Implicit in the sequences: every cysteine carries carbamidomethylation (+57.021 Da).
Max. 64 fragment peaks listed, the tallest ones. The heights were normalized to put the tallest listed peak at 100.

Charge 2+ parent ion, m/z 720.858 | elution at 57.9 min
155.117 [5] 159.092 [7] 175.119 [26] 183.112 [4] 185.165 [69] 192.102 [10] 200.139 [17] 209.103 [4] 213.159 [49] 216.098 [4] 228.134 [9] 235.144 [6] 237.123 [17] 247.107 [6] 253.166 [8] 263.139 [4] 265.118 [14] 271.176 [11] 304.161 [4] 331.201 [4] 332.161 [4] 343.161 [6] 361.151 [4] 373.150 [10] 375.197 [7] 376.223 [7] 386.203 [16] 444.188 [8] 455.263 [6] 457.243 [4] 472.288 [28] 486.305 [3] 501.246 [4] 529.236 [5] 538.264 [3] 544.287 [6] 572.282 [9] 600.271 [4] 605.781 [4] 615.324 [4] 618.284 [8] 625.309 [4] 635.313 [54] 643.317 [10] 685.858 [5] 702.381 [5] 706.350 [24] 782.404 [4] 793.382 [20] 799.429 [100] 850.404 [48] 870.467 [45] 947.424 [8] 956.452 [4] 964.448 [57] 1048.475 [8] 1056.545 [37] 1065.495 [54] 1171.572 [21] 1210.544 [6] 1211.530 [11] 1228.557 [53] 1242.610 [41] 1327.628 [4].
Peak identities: 175.12 (y1 +R) | 304.16 (y2 +E) | 375.20 (y3 +A) | 538.26 (y4 +Y) | 635.31 (y5 +P) | 706.35 (y6 +A) | 793.38 (y7 +S) | 850.40 (y8 +G) | 964.45 (y9 +N) | 1065.50 (y10 +T) | 1228.56 (y11 +Y) | 1327.63 (y12 +V) | 213.16 (b2 +IV) | 376.22 (b3 +Y) | 618.28 (y5-NH3) | 947.42 (y9-NH3) | 1048.48 (y10-NH3) | 1210.54 (y11-H2O) | 1211.53 (y11-NH3) | 605.78 (y11-H2O 2+) | 185.17 (a2) | 216.10 (TN internal) | 235.14 (VY-CO internal) | 237.12 (YT-CO internal) | 247.11 (YT-H2O internal) | 263.14 (VY internal) | 265.12 (YT internal) | 332.16 (APY internal)
Peptide call: IVYTNGSAPYAER
Probability: 0.99
PTMs: none
Chemical formula: C64H97N17O21
Calculated mass: 1439.7045 Da
Cleavages seen: 12 of 12
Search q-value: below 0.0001
Protein's organism: Ruegeria pomeroyi
Precursor neutral mass: 1439.701 Da
Residues whose order the peaks leave open: none
Probable co-eluting peptide: AKADWAPTEPVTR [z=2] - 200.14 (b2) | 271.18 (b3) | 386.20 (b4) | 472.29 (y4) | 572.28 (b5) | 643.32 (b6) | 702.38 (y6) | 799.43 (y7) | 870.47 (y8) | 1056.55 (y9) | 1171.57 (y10) | 1242.61 (y11)

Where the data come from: Species listed for the study: Alteromonas macleodii and Ruegeria pomeroyi DSS-3. Sample conditions: strain: DSS-3; material: cells; medium: acetate. Digestion: trypsin. Source instrument: Orbitrap Fusion.